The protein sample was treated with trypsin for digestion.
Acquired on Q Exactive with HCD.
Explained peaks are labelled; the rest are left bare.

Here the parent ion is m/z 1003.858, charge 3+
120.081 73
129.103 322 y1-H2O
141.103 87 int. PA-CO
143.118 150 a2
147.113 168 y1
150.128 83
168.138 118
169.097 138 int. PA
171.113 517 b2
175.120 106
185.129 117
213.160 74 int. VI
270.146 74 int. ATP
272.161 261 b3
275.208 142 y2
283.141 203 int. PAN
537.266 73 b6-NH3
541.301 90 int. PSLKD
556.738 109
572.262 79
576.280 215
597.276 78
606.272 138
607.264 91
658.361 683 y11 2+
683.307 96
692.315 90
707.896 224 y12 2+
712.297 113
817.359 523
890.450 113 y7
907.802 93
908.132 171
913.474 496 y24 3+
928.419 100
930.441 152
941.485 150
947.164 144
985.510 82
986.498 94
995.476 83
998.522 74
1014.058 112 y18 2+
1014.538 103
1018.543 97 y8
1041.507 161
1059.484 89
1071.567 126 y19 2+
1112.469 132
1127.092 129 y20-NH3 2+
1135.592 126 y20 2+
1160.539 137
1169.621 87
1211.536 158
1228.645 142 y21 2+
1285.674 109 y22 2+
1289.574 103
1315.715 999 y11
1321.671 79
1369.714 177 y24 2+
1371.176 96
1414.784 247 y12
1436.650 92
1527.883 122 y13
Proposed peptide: VATPANWQDGDEVVIVPSLKDEEEIKK
Estimated probability: 99%
Modifications: none; Chemical formula: C133H213N33O46; Theoretical neutral mass: 3008.5342 Da; Share of listed intensity explained: 58%; Cleavages seen: 14 of 26